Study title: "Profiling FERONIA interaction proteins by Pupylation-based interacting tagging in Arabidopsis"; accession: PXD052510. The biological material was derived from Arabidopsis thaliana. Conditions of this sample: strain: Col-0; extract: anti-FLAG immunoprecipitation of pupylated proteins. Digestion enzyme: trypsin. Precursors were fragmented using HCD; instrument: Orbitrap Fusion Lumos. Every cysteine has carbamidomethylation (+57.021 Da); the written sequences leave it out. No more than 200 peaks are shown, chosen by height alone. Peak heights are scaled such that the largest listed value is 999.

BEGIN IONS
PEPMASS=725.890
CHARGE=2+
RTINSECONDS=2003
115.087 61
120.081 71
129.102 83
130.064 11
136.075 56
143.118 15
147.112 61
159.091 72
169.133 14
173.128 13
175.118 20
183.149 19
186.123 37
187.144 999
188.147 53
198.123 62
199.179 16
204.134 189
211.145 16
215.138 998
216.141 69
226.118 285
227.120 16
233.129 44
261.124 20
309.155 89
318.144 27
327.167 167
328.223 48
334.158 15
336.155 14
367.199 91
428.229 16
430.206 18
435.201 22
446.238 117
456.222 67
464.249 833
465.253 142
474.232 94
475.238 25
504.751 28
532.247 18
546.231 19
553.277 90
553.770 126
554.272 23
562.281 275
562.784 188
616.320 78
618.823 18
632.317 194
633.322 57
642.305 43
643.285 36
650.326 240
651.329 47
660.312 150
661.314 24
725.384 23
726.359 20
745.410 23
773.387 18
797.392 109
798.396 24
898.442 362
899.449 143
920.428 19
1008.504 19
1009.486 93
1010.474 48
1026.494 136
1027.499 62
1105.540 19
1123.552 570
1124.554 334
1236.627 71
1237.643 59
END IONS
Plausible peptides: {"TLLPQTFWPYGK": 0.99}
Molecular formula: C72H103N15O17; Monoisotopic mass: 1449.7656 Da; Matched intensity: 89%; Backbone bonds with an ion: 10 of 11; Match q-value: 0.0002; Order not shown by the fragments: T1-L2
Assigned peaks:
* 120.081 = imm F
* 129.102 = y1-H2O
* 136.075 = imm Y
* 147.112 = y1
* 159.091 = imm W
* 183.149 = internal-LP-CO
* 186.123 = y2-H2O
* 187.144 = a2
* 188.147 = a2 isotope
* 198.123 = internal-PQ-CO
* 204.134 = y2
* 211.145 = internal-LP
* 215.138 = b2
* 216.141 = b2 isotope
* 226.118 = internal-PQ
* 227.120 = internal-PQ isotope
* 233.129 = internal-PY-CO
* 261.124 = internal-PY
* 309.155 = internal-PQT-H2O
* 318.144 = internal-PYG
* 327.167 = internal-PQT
* 328.223 = b3
* 367.199 = y3
* 435.201 = internal-TFW
* 446.238 = y4-H2O
* 464.249 = y4
* 465.253 = y4 isotope
* 474.232 = internal-PQTF
* 475.238 = internal-PQTF isotope
* 504.751 = y8-H2O 2+
* 553.277 = y9-H2O 2+
* 553.770 = y9-NH3 2+
* 554.272 = y9-NH3 2+ isotope
* 562.281 = y9 2+
* 562.784 = y9 2+ isotope
* 618.823 = y10 2+
* 650.326 = y5
* 651.329 = y5 isotope
* 660.312 = internal-PQTFW
* 661.314 = internal-PQTFW isotope
* 797.392 = y6
* 798.396 = y6 isotope
* 898.442 = y7
* 899.449 = y7 isotope
* 1009.486 = y8-NH3
* 1026.494 = y8
* 1027.499 = y8 isotope
* 1105.540 = y9-H2O
* 1123.552 = y9
* 1124.554 = y9 isotope
* 1236.627 = y10